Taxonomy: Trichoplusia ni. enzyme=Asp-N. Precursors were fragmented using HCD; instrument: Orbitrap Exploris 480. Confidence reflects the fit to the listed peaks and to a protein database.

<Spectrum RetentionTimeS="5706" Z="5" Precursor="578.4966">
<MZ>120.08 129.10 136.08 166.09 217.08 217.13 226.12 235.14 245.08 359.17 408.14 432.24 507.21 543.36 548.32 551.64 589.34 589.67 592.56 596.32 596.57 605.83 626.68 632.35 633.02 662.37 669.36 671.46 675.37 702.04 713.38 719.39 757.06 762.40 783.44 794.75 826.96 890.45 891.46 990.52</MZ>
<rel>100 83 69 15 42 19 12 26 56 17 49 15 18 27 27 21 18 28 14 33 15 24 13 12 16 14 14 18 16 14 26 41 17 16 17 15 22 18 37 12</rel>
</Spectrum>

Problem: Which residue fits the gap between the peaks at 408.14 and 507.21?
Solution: The two peaks differ by 99.07; this matches valine (V), residue mass 99.07.

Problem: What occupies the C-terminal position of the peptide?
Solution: Leucine or isoleucine, i.e. L/I.

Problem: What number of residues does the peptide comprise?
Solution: Residue count: 25.

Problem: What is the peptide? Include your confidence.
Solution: DEYVPFNEELSKNLDTEGHKALARL (prob. 0.99)

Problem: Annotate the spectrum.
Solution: imm(F) (120.08); imm(Y) (136.08); b2 (245.08); b3 (408.14); a2 (217.08); y13++ (719.39); y16+++ iso1 (589.67); y10++ (548.32); y5 (543.36); y19+++ (713.38); y11++ (605.83); y15++ (826.96); y15+++ (551.64); y16+++ (589.34); y6 (671.46); b4 (507.21); internal PFN (359.17); y14++ (783.44); y18+++ (675.37); y20+++ (762.40); y21+++ (794.75); y12++ (662.37); y17+++ (632.35)

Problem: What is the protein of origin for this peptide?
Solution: Uncharacterized protein LOC113502037 (LOC113502037, A0A7E5WGF5), residues 90 to 114.

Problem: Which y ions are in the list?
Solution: y5, y6, y10, y11, y12, y13, y14, y15, y16, y17, y18, y19, y20 and y21.

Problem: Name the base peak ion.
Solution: The signal at m/z 120.08 corresponds to imm(F), namely the immonium ion of phenylalanine.

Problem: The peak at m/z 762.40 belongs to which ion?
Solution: The peak at m/z 762.40 belongs to y20+++, i.e. the last 20 residues (FNEELSKNLDTEGHKALARL), charge 3+.